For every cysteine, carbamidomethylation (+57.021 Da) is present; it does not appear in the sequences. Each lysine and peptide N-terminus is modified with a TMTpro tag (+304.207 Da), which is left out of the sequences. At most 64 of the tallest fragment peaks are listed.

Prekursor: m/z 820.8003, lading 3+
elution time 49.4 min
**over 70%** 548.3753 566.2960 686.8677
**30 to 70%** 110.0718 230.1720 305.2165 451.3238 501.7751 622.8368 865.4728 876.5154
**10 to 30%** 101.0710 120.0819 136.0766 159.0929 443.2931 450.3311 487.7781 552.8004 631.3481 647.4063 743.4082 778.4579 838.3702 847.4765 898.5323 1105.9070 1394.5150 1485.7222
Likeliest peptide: LGTAMSHEIQLVAEGAPK, secure, 99%
Modifications: only the fixed ones; Molecular formula: C96[13C]14H184N24[15N]4O32S; Precursor mass error: +3.6 ppm; Bond coverage: 11 of 17; Order not fixed by the main ion series: L1-A4, A13-A16
Identified fragments: {"y1": 451.3238, "y2": 548.3753, "y6": 876.5154, "b4": 647.4063, "b5": 778.4579, "b6": 865.4728, "b7^2": 501.7751, "b8^2": 566.2960, "b9^2": 622.8368, "b10^2": 686.8677, "b11^2": 743.4082, "b6-18": 847.4765, "imm Q": 101.0710, "imm H": 110.0718, "whole tag": 305.2165}

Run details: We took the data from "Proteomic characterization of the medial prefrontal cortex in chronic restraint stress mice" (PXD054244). Sample: Mus musculus. Conditions of this sample: material: medial prefrontal cortex. Enzyme used for proteolysis: trypsin. Note that the instrument was Orbitrap Fusion Lumos.